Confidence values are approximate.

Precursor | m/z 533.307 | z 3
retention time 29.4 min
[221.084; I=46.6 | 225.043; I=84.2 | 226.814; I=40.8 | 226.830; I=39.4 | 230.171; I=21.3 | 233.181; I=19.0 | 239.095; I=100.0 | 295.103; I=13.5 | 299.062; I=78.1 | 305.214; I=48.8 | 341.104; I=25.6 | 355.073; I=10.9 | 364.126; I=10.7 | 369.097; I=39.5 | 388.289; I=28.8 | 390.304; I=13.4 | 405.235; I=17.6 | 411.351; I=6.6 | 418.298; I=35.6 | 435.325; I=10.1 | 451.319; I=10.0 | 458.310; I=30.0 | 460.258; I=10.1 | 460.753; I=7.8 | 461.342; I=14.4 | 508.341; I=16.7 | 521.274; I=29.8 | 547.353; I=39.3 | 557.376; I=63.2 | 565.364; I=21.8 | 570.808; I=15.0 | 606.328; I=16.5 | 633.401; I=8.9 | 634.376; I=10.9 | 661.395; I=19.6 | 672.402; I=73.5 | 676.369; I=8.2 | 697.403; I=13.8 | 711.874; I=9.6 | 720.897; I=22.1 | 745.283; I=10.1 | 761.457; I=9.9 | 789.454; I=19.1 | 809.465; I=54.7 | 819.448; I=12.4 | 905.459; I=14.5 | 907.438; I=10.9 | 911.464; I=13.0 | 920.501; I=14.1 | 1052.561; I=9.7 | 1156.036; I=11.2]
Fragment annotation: y4 (458.310), y5 (557.376), y6 (672.402), y7 (809.465), y7 2+ (405.235), b2 (547.353), b3 (661.395), b4 (789.454), b6 2+ (521.274), b7 2+ (570.808), b8 2+ (606.328), y8-NH3 (920.501), y8-H2O 2+ (460.258), y8-NH3 2+ (460.753), a3 (633.401), a4 (761.457), cleaved tag (305.214)
Suggested sequence: K[TMTpro]NNQHDVAIVR - fairly confident
Modifications: a TMTpro tag on K1
Elemental formula: C62[13C]7H117N21[15N]2O20
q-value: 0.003
Precursor neutral mass: 1596.899 Da
Order not fixed by the main ion series: K1-N2, I9-R11

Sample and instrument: Digestion was done with trypsin. Mass spectrometer used: Orbitrap Fusion Lumos.